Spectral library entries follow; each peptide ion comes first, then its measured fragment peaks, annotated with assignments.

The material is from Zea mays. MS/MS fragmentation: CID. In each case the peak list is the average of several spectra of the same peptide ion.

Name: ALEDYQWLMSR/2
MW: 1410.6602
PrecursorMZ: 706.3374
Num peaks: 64
279.0930 71 int(DY)
286.1341 94
292.1290 64 int(YQ)
393.1876 113 y3
394.1908 218
402.1969 111 y6-NH3++
413.1940 62
429.1861 99 b4
461.1556 84
470.2438 86
506.2673 349 y4
508.2634 70
518.1832 82
534.2173 66
536.1870 72 int(EDYQ)
563.7849 115
564.2519 118 a5
574.0088 74
592.2555 81 b5
592.7990 82
597.2594 64
607.7958 63
614.2666 168 y9++
633.3129 144
641.2881 70
649.8092 73
662.3182 85
670.8061 94 y10++
674.3294 76 y5-H2O
686.0156 66
687.2232 84
692.3419 999 y5
697.8109 75 p-NH3++
704.2512 160
717.4186 98
720.2988 71 b6
721.3132 67 b6 13C
743.4320 98
744.4313 132
746.3830 209
751.3608 65
776.3556 70
782.3777 63
803.3803 89 y6-NH3
817.4280 227
820.4022 531 y6
864.4493 68
880.4119 72
881.4672 65
906.3851 70 b7
906.4973 128
907.3951 152
945.4824 77
951.4038 61
963.5100 200
983.4605 635 y7
993.4847 144
995.4057 74
1027.5435 72
1098.4858 499 y8
1100.4902 111
1126.5931 60
1183.5872 92
1227.5299 579 y9
How sure: 99%